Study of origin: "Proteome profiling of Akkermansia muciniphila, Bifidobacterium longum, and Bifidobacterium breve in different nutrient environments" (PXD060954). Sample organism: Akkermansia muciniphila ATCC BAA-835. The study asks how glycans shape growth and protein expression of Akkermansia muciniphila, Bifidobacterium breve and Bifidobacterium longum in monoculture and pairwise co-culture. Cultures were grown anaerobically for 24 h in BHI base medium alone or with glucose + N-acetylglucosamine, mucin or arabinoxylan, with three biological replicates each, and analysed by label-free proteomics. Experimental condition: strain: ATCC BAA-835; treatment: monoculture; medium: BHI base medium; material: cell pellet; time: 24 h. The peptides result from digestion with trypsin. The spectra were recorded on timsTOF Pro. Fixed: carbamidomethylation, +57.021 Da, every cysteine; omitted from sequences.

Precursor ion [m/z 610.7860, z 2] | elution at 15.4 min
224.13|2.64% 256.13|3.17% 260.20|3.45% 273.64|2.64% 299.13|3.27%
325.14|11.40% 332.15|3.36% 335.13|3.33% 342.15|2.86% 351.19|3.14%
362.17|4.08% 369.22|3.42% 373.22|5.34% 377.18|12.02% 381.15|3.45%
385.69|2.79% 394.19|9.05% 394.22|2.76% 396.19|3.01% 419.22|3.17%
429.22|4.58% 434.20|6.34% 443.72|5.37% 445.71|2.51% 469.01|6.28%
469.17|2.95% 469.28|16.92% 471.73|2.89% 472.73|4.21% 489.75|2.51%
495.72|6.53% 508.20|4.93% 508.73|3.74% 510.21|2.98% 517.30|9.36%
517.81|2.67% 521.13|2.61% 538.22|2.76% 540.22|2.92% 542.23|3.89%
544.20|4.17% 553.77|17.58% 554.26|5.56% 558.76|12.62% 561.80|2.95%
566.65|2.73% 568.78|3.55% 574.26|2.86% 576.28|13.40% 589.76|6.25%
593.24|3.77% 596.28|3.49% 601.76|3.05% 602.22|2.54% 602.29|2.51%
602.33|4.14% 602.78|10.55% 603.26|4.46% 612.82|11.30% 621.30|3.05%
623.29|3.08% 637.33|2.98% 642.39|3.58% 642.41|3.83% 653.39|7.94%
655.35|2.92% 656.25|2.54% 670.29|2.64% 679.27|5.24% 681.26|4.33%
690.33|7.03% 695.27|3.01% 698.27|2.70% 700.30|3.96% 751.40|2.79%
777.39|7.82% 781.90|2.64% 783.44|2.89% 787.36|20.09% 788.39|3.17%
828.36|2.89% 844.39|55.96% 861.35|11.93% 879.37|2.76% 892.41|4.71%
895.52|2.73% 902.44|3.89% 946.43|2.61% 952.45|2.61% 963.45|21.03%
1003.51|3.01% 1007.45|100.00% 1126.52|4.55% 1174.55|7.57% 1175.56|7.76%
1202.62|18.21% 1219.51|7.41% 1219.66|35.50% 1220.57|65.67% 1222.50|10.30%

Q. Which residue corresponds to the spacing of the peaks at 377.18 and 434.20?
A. A residue mass of 57.02, that of glycine (G), matches the observed gap of 57.02.

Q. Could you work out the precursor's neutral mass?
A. Taking the proton mass 1.00728 off the m/z and then multiplying by 2 gives 1219.557 Da.

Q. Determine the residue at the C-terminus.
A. The residue is lysine (K).

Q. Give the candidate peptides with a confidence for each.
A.
1) NVYGPNEYHK, probability 99%

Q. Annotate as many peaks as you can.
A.
m/z 576.28: y4
m/z 690.33: y5
m/z 787.36: y6
m/z 394.19: y6(2+)
m/z 844.39: y7
m/z 1007.45: y8
m/z 553.77: y9(2+)
m/z 377.18: b3
m/z 434.20: b4
m/z 429.22: y3-18
m/z 495.72: y8-17(2+)
m/z 1220.57: prec